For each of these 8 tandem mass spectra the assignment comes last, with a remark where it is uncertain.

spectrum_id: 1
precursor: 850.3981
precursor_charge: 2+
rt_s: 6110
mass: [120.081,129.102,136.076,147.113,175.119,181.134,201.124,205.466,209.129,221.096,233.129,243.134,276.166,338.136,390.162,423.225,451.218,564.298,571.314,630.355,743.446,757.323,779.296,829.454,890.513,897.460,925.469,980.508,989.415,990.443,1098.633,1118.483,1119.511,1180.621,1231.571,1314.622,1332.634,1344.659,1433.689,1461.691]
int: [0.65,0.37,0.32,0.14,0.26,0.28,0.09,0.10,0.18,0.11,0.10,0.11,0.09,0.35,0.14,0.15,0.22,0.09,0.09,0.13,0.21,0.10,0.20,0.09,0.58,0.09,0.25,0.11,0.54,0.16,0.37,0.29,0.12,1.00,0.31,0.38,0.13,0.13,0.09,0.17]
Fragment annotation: 120.081: immonium F; 1314.622: b11-H2O; 338.136: b3-H2O; 136.076: immonium Y; 1231.571: y10; 1118.483: y9; 925.469: b8-H2O; 451.218: b4-H2O; 1461.691: b12-H2O; 1332.634: b11; 1344.659: y11; 221.096: y2; 757.323: y6; 564.298: b5-H2O
Proposed sequence: EPELLEPIPYEFMA + a sodium ion in place of a proton (+21.982 Da) (site open) (40%) / something unlisted (60%)

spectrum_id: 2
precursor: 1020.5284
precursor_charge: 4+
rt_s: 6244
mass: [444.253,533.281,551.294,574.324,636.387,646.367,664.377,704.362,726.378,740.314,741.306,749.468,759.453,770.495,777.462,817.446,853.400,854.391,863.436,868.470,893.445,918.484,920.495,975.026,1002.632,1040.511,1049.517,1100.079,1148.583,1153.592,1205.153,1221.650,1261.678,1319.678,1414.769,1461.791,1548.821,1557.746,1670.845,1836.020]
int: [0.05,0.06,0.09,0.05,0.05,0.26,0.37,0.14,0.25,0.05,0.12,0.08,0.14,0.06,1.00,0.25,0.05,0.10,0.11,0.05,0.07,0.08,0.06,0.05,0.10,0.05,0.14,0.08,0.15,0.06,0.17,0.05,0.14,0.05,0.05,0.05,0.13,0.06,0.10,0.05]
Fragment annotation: 726.378: y7; 817.446: b7; 1205.153: y22(2+); 1148.583: y10; 704.362: b6; 1261.678: y11; 1049.517: y9; 1548.821: y14; 863.436: y8; 1670.845: b15; 918.484: y17(2+); 1100.079: y20(2+); 1557.746: b14; 975.026: y18(2+); 1461.791: y13; 574.324: int. PISYL; 444.253: y4
Proposed sequence: DKAEFILPN(deam)GQEVDLPISYLTSVSSLIVWHPANPAEK (75%) / something unlisted (25%)

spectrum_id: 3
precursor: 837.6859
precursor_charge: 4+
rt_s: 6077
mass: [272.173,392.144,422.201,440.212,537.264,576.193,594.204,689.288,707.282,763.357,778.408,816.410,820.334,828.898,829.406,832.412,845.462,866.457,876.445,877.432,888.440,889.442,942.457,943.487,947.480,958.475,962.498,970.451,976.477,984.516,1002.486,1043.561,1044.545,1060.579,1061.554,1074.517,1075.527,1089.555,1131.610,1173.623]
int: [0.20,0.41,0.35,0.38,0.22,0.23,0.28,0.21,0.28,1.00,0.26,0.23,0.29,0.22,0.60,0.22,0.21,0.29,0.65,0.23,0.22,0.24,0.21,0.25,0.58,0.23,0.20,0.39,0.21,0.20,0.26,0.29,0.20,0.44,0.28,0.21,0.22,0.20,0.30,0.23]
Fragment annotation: 763.357: y7; 876.445: y8; 947.480: y9; 1060.579: y10; 440.212: b5; 422.201: b5-H2O; 1131.610: y11; 778.408: y15-NH3(2+); 889.442: b10; 958.475: b11-H2O; 537.264: b6; 976.477: b11; 1089.555: b12
Proposed sequence: PSPSAPPPASSLQSPLNFLAEQALALGQSSQEK (90%)
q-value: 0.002 | Residues the ladder does not order: P1-A5, P7-S10, Q13-Q22, G27-K33

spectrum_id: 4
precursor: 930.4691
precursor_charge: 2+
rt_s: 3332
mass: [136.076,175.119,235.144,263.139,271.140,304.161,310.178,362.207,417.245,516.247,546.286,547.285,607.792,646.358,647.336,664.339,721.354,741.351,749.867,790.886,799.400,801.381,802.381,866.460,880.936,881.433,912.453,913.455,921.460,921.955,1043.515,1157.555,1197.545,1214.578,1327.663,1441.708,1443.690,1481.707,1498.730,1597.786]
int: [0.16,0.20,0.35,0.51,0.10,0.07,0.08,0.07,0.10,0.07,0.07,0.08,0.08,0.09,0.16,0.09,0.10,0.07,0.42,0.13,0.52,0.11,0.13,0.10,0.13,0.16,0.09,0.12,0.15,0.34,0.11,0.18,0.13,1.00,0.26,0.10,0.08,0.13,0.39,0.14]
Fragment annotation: 1214.578: y11; 799.400: y15(2+); 263.139: b2; 749.867: y14(2+); 1498.730: y14; 235.144: a2; 921.955: precursor-NH3(2+); 1327.663: y12; 175.119: y1; 1157.555: y10; 647.336: y5; 881.433: y16(2+) M+1; 136.076: immonium Y; 921.460: precursor-H2O(2+); 1597.786: y15; 1197.545: y11-NH3; 880.936: y16(2+); 790.886: y15-NH3(2+); 1481.707: y14-NH3; 913.455: b9-H2O; 1043.515: y9; 721.354: y13(2+); 417.245: y3; 271.140: int. VGN; 1441.708: y13; 664.339: y12(2+); 646.358: b6; 912.453: y8-NH3; 607.792: y11(2+); 1443.690: b14; 516.247: b5-NH3; 304.161: y2; 546.286: y4; 741.351: y14-NH3(2+); 362.207: b3
Proposed sequence: VYVGNLGNNGN(-nh3)KTELER (50%) / VYVGNLGNN(-nh3)GNKTELER (15%) / VYVGNLGN(-nh3)NGNKTELER (5%) / something unlisted (30%)

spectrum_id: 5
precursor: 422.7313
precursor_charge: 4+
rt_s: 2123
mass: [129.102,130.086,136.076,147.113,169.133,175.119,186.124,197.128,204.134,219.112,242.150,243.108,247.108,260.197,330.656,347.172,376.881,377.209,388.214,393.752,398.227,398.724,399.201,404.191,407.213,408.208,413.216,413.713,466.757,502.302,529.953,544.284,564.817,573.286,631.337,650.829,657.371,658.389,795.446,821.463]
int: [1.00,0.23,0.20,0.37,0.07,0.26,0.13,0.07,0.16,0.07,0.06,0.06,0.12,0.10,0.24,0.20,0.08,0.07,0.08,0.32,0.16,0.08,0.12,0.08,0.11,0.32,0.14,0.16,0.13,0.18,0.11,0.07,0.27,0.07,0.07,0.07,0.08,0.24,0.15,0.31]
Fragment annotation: 129.102: y1-H2O; 147.113: y1; 564.817: y10(2+); 658.389: y6; 130.086: y1-NH3; 136.076: immonium Y; 502.302: y4; 398.227: y7(2+); 795.446: y7; 466.757: y8(2+); 399.201: int. GVNQ; 260.197: y2; 657.371: y12(2+); 376.881: y10(3+); 650.829: b13(2+)
Proposed sequence: GAT(-h2o)YGKPVHHGVNQLK (85%) / something unlisted (15%)
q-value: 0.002 | Residues the ladder does not order: G1-Y4, G5-K6, P7-V8, G11-V12

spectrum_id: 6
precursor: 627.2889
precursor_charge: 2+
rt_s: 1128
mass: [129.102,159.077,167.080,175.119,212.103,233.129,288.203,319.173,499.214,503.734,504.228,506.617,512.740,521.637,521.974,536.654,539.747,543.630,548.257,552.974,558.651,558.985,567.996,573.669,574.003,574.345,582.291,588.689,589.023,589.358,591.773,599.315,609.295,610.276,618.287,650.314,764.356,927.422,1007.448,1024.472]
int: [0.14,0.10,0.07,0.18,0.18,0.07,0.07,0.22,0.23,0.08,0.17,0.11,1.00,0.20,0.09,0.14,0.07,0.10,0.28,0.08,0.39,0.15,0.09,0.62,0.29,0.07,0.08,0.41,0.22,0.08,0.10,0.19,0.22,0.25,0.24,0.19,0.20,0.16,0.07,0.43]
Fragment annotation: 512.740: y8(2+); 1024.472: y8; 548.257: y9(2+); 618.287: precursor-H2O(2+); 319.173: y3; 764.356: y6; 650.314: y5; 212.103: b3-H2O; 175.119: y1; 504.228: y8-NH3(2+); 927.422: y7; 591.773: y10(2+); 159.077: b2; 503.734: y8-H2O(2+); 539.747: y9-NH3(2+); 1007.448: y8-NH3
Proposed sequence: ASAPYNHH(cam)GSR (40%) / ASAPYNH(cam)HGSR (35%) / something unlisted (25%)

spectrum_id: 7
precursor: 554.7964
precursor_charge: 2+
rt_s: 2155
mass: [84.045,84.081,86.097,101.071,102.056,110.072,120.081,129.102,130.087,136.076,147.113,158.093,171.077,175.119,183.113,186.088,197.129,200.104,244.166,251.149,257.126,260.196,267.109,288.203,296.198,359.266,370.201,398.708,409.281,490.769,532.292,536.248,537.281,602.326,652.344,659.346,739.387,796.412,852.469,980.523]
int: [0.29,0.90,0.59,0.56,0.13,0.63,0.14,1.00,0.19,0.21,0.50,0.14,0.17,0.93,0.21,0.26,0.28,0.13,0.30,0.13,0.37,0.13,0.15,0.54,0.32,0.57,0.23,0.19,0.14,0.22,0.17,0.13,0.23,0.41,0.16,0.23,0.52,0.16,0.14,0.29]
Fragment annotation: 175.119: y1; 110.072: immonium H; 86.097: immonium L/I; 101.071: a1; 739.387: y6; 602.326: y5; 257.126: b3; 84.045: immonium E-H2O; 980.523: y9; 186.088: b2; 370.201: y6(2+); 490.769: y9(2+); 158.093: a2; 852.469: y7; 200.104: int. AQ; 102.056: immonium E; 251.149: int. LH
Proposed sequence: (cam)-AGALHAQVER (85%) / something unlisted (15%)
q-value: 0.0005 | Residues the ladder does not order: A6-E9

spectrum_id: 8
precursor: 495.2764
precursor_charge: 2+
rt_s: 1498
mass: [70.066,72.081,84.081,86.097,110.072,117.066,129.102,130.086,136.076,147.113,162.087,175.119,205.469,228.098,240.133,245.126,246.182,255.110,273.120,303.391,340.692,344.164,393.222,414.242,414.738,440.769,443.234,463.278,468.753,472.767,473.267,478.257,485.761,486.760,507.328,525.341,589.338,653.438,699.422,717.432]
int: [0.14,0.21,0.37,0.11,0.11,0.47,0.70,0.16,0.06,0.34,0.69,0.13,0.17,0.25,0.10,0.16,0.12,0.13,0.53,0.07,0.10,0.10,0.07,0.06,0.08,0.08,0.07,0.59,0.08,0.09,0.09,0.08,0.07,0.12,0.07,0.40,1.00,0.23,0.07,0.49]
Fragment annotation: 589.338: y5; 129.102: y1-H2O; 463.278: precursor-CH4SO(2+); 273.120: b2; 717.432: y6; 117.066: a1; 525.341: y5-CH4SO; 84.081: immonium K-NH3; 147.113: y1; 653.438: y6-CH4SO; 72.081: immonium V; 245.126: a2; 130.086: y1-NH3; 70.066: immonium P; 255.110: b2-H2O; 486.760: precursor-NH3(2+); 246.182: y2; 344.164: int. PVM(ox); 414.738: y7-NH3(2+); 443.234: int. PVM(ox)V
Proposed sequence: (cam)-SQKPVM(ox)VK (70%) / something unlisted (30%)

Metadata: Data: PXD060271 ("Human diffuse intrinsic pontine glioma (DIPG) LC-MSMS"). Material from Homo sapiens was analysed. Proteolysis was carried out with trypsin. Acquisition: HCD on Q Exactive HF.